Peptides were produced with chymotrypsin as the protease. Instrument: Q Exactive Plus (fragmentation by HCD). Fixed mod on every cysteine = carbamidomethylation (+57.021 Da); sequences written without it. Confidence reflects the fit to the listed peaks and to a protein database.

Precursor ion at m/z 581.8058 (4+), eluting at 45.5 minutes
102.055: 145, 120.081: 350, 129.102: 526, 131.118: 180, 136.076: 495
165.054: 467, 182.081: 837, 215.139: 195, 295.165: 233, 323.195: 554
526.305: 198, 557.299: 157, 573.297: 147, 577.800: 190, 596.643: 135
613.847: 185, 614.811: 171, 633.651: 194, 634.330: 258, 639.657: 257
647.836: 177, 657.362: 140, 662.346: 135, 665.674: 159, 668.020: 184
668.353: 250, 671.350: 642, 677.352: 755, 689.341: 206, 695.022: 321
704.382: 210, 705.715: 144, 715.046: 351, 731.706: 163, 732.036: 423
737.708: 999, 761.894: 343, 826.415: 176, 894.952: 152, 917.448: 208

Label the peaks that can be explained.
| m/z | ion |
|---|---|
| 182.081 | y1 +Y |
| 295.165 | y2 +I |
| 647.836 | y10(2+) |
| 704.382 | y11(2+) +L |
| 761.894 | y12(2+) +D |
| 826.415 | y13(2+) +E |
| 695.022 | y16(3+) +RQF |
| 737.708 | y17(3+) +Q |
| 526.305 | b4 |
| 917.448 | b7 +FED |
| 634.330 | b15(3+) |
| 677.352 | b16(3+) +E |
| 715.046 | b17(3+) +I |
| 102.055 | E immonium |
| 120.081 | F immonium |
| 136.076 | Y immonium |

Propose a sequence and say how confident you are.
IQRQFEDLNRNKETKEIY
P(correct): 99%
Not ruled out: none

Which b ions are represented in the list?
b4, b7, b15, b16 and b17.

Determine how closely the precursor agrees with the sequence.
The calculated m/z is 581.8053, so the error is +0.9 ppm.

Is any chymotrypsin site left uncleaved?
2 altogether: after F5 and L8.